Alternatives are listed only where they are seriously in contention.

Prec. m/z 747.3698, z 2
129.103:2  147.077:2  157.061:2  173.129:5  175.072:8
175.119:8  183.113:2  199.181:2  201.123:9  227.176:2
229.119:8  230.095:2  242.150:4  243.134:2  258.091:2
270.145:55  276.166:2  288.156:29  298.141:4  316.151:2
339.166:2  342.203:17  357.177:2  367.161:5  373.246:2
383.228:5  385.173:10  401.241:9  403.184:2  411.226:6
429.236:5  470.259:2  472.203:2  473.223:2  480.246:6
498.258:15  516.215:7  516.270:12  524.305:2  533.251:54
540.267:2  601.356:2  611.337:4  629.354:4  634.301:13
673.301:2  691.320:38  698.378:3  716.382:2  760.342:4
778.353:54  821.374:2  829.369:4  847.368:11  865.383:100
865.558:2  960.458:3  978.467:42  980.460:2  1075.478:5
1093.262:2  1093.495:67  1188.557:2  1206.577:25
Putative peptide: SSILDLSSGTPC[Carbamidomethyl]TR
ID confidence: secure, 99%
Elemental formula: C60H104N18O24S | Precursor mass error: +3.9 ppm | Matched intensity: 90% | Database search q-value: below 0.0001 | From protein: GTPase ERas (Eras, Q7TN89) | Protein's organism: Mus musculus | Precursor neutral mass: 1492.725 Da
Ion assignments: 147.077 is a2, 157.061 is b2-H2O, 173.129 is int SI-CO, 175.072 is b2, 175.119 is y1, 183.113 is int SI-H2O, 199.181 is int IL-CO, 201.123 is int SI, 227.176 is int IL, 229.119 is int LD, 230.095 is int PC[Carbamidomethyl]-CO, 258.091 is int PC[Carbamidomethyl], 270.145 is b3-H2O, 276.166 is y2, 288.156 is b3, 298.141 is int DLS-H2O, 316.151 is int DLS, 342.203 is int ILD, 373.246 is a4, 383.228 is b4-H2O, 401.241 is b4, 403.184 is int DLSS, 429.236 is int SILD, 498.258 is b5-H2O, 516.270 is b5, 533.251 is y4, 601.356 is a6, 611.337 is b6-H2O, 629.354 is b6, 634.301 is y5, 691.320 is y6, 698.378 is b7-H2O, 716.382 is b7, 760.342 is y7-H2O, 778.353 is y7, 847.368 is y8-H2O, 865.383 is y8, 960.458 is y9-H2O, 978.467 is y9, 1075.478 is y10-H2O, 1093.495 is y10, 1206.577 is y11

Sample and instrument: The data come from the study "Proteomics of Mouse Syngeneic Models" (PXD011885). Sample origin: Mus musculus. Sample conditions: strain: F9; tumor type: teratocarcinoma; extract: membrane-enriched fraction. The protease used was trypsin. Acquired on Q Exactive with HCD.